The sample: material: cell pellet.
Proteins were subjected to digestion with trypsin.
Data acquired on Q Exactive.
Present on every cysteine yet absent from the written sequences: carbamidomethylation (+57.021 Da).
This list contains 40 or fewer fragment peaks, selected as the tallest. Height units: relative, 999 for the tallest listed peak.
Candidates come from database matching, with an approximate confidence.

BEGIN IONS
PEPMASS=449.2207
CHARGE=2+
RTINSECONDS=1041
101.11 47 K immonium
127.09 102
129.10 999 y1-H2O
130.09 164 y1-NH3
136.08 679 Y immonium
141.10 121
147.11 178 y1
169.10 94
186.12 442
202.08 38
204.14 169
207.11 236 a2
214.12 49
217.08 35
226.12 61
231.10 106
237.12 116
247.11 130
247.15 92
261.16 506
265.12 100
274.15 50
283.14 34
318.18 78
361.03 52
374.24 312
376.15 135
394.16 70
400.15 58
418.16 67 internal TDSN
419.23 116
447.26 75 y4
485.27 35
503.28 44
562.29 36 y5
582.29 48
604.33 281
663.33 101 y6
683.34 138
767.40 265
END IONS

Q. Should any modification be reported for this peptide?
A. No, nothing to report.

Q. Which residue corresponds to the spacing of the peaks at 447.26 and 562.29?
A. For a gap of 115.03, the match is aspartate (D), with residue mass 115.03.

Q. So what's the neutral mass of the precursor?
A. 896.427 Da, the result of (m/z minus 1.00728) times 2.

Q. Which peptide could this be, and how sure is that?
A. AYTDSNVK (confidence 0.98)
Looks chimeric with: KYTEIGGK [z=2] - y2 204.14, y3 261.16, y4 374.24, y5 503.28, y6 604.33, y7 767.40